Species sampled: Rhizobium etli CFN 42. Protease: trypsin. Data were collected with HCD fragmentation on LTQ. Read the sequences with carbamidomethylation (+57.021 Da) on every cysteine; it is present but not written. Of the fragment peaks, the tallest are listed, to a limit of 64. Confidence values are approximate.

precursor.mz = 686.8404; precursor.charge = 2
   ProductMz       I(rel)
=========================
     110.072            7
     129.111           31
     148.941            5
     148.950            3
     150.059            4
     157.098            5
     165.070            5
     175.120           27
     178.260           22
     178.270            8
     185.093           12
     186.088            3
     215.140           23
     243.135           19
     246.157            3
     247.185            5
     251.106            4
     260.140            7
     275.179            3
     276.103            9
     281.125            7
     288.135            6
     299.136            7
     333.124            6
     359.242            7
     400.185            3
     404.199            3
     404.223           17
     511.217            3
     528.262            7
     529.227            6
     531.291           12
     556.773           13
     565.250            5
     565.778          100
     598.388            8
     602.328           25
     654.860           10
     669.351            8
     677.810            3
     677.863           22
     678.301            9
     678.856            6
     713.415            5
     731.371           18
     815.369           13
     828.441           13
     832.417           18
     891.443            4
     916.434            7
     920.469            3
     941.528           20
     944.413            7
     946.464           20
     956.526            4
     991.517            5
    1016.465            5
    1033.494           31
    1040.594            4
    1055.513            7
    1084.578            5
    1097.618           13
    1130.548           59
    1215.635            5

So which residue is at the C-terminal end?
R = arginine.

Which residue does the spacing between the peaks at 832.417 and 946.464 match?
Gap: 114.047 | Match: asparagine (N) | Residue mass: 114.043

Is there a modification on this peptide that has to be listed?
No, nothing to report.

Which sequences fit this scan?
1. IEPSNTEAGDLAR, probability 99%

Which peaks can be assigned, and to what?
ion	m/z
y1	175.120
y2	246.157
y3	359.242
y5	531.291
y6	602.328
y7	731.371
y8	832.417
y9	946.464
y10	1033.494
y11	1130.548
y11++	565.778
b2	243.135
y10-NH3	1016.465
y11-H2O++	556.773
a2	215.140
internal-PS-CO	157.098
internal-PS	185.093
internal-PSN-H2O	281.125
internal-PSN	299.136
internal-PSNT	400.185
internal-PSNTE	529.227

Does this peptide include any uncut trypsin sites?
None were missed.

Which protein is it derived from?
Hypothetical conserved protein (RHE_PF00104, Q2JZI9), residues 123 to 135.